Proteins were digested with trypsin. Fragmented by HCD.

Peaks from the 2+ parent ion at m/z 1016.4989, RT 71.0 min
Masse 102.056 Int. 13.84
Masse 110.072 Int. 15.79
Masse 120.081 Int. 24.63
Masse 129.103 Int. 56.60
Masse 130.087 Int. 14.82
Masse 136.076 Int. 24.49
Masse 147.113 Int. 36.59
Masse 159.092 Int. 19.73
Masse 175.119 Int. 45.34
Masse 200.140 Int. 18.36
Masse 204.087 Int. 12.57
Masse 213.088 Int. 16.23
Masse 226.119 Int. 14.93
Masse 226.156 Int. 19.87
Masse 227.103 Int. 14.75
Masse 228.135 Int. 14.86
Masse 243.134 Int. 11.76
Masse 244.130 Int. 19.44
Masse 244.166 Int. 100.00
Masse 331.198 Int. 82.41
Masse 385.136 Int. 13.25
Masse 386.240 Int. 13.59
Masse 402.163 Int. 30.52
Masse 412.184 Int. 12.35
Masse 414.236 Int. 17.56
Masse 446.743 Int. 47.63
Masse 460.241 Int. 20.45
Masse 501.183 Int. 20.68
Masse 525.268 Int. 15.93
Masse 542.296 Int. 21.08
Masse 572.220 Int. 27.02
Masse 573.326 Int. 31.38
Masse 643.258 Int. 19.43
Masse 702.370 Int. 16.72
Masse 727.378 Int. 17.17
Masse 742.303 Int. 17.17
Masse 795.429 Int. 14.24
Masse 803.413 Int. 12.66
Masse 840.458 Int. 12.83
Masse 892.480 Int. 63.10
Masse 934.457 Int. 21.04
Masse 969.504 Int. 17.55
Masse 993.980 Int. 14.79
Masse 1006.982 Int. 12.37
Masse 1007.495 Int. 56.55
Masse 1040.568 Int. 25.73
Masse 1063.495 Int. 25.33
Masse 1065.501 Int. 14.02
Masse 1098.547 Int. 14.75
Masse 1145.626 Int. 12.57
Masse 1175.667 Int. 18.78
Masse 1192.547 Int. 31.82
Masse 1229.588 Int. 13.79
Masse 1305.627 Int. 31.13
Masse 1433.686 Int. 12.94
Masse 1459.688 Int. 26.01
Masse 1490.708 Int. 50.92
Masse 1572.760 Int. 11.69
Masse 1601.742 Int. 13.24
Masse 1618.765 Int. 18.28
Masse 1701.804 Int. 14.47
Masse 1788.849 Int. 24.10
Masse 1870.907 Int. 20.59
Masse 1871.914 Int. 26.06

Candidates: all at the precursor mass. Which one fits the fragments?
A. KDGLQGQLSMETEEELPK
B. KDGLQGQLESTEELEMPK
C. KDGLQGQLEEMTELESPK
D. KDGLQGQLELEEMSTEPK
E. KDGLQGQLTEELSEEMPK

Choice C, KDGLQGQLEEMTELESPK. b and y ion matches: 13 for A, 15 for B, 26 for C, 15 for D and 13 for E.

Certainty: 0.99
Ion assignments: y1 at 147.113, y2 at 244.166, y3 at 331.198, y4 at 460.241, y5 at 573.326, y6 at 702.370, y7 at 803.413, y8 at 934.457, y9 at 1063.495, y10 at 1192.547, y11 at 1305.627, y12 at 1433.686, y13 at 1490.708, y14 at 1618.765, b2 at 244.130, b4 at 414.236, b5 at 542.296, b7 at 727.378, b8 at 840.458, b9 at 969.504, b10 at 1098.547, b11 at 1229.588, b13 at 1459.688, b14 at 1572.760, b15 at 1701.804, b16 at 1788.849, y1-H2O at 129.103, y1-NH3 at 130.087, y2-H2O at 226.156, y14-NH3 at 1601.742, b2-H2O at 226.119, b2-NH3 at 227.103, b5-NH3 at 525.268, a4 at 386.240, precursor-H2O^2 at 1007.495, int LE at 243.134, imm E at 102.056